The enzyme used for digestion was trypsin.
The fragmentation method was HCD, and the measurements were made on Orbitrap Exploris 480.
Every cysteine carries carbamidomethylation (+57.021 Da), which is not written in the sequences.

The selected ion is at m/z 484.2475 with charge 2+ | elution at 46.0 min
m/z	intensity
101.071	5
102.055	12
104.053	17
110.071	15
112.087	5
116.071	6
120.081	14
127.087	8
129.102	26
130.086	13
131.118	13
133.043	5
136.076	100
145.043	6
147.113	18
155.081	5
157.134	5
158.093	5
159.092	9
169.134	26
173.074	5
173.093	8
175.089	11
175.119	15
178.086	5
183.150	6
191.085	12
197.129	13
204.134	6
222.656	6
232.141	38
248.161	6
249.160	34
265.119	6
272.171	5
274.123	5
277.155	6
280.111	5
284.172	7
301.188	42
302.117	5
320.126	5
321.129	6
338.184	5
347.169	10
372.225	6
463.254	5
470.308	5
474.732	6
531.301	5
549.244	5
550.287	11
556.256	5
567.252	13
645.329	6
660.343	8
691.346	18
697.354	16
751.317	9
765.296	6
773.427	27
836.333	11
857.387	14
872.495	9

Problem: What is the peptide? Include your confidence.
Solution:
* YLSTMAPGK	firm, 99%

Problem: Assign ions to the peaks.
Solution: [(104.053, "imm(M)"), (129.102, "y1-H2O"), (130.086, "y1-NH3"), (136.076, "imm(Y)"), (147.113, "y1"), (204.134, "y2"), (249.160, "a2"), (277.155, "b2"), (301.188, "y3"), (302.117, "int. STM-H2O"), (320.126, "int. STM"), (372.225, "y4"), (691.346, "y7")]